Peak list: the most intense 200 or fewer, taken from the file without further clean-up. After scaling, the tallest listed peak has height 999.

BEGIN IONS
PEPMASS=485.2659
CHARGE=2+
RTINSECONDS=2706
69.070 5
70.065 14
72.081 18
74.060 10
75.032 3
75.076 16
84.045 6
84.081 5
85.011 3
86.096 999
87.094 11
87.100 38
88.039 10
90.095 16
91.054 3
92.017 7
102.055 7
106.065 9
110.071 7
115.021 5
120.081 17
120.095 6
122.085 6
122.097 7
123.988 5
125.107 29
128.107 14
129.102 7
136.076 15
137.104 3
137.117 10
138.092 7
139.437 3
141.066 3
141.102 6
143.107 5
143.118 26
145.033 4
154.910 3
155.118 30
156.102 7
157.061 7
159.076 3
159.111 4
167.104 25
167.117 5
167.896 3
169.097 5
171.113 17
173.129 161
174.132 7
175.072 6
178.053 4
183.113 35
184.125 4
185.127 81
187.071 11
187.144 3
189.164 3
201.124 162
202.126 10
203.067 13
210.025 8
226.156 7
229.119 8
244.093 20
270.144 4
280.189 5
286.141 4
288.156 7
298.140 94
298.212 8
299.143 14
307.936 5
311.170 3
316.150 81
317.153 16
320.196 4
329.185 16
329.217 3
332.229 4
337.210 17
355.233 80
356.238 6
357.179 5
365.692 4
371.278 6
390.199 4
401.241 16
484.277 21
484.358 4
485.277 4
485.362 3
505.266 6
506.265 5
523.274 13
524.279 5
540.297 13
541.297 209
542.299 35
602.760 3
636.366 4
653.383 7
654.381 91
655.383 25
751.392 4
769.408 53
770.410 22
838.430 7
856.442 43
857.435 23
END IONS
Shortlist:
1. LSDIGEGIR[+10.0083] (99%)
PTMs: a heavy SILAC label on R9; Formula: C34[13C]6H70N8[15N]4O15; Calculated mass: 968.5166 Da; Error: +0.6 ppm; Share of listed intensity explained: 81%; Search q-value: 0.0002; Protein: Lipoamide acyltransferase component of branched-chain alpha-keto acid dehydrogenase complex, mitochondrial (DBT, P11182); Location: 69-77; Organism: Homo sapiens; Measured neutral mass: 968.517 Da
Annotation: 84.045 is imm(E-H2O); 86.096 is imm(L/I); 87.100 is imm(L/I) 13C; 88.039 is imm(D); 102.055 is imm(E); 143.118 is internal-IG-CO; 159.076 is internal-GE-CO; 167.117 is y(1)-H2O; 171.113 is internal-IG; 173.129 is a(2); 174.132 is a(2) 13C; 175.072 is internal-SD-CO; 183.113 is b(2)-H2O; 185.127 is y(1); 187.071 is internal-GE; 201.124 is b(2); 202.126 is b(2) 13C; 203.067 is internal-SD; 229.119 is internal-DI; 244.093 is internal-GEG; 286.141 is internal-DIG; 288.156 is a(3); 298.140 is b(3)-H2O; 298.212 is y(2); 299.143 is b(3)-H2O 13C; 316.150 is b(3); 317.153 is b(3) 13C; 355.233 is y(3); 356.238 is y(3) 13C; 357.179 is internal-IGEG; 541.297 is y(5); 542.299 is y(5) 13C; 636.366 is y(6)-H2O; 654.381 is y(6); 655.383 is y(6) 13C; 751.392 is y(7)-H2O; 769.408 is y(7); 770.410 is y(7) 13C; 838.430 is y(8)-H2O; 856.442 is y(8)

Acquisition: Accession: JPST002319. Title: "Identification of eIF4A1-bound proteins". Sample origin: Homo sapiens. Recorded for this sample: strain: HEK293; material: cells; extract: streptavidin pulldown; silac mix: light naive cells vs heavy SBP-tagged eIF4A1-expressing cells. For digestion, trypsin was used. Spectrometer: Q Exactive.